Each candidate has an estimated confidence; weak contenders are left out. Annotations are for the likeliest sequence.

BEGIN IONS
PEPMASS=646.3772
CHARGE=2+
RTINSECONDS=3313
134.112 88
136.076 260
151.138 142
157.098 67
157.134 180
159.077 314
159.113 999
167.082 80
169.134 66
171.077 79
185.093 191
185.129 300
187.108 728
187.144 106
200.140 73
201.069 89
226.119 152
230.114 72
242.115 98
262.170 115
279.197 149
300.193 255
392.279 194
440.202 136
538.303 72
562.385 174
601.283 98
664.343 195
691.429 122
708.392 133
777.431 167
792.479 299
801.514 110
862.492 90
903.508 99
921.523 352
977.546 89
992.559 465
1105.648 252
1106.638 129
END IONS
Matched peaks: 134.112: y1-17, 151.138: y1, 157.134: int LA-28, 159.113: a2, 185.129: int LA, 187.108: b2, 262.170: y2-17, 279.197: y2, 300.193: b3, 392.279: y3, 562.385: y5, 691.429: y6, 792.479: y7, 903.508: y8-18, 921.523: y8, 992.559: y9, 1105.648: y10
Plausible peptides:
1) SVLAETEGILQK[Label:2H(4)], very high, 99%
PTMs: a SILAC label on K12; Elemental formula: C56H94[2H]4N14O20; Mass error: +5.1 ppm; Share of listed intensity explained: 63%; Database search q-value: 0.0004; Taxon: Homo sapiens; Measured neutral mass: 1290.740 Da

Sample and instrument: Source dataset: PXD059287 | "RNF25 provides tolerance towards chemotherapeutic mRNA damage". The sample originates from Homo sapiens. Recorded for this sample: strain: HAP1; material: cells; dose: 5 µM; time: 4 hours; extract: diGly (ubiquitin remnant) peptide enrichment. Digested with trypsin. These are HCD spectra acquired on Q Exactive Plus.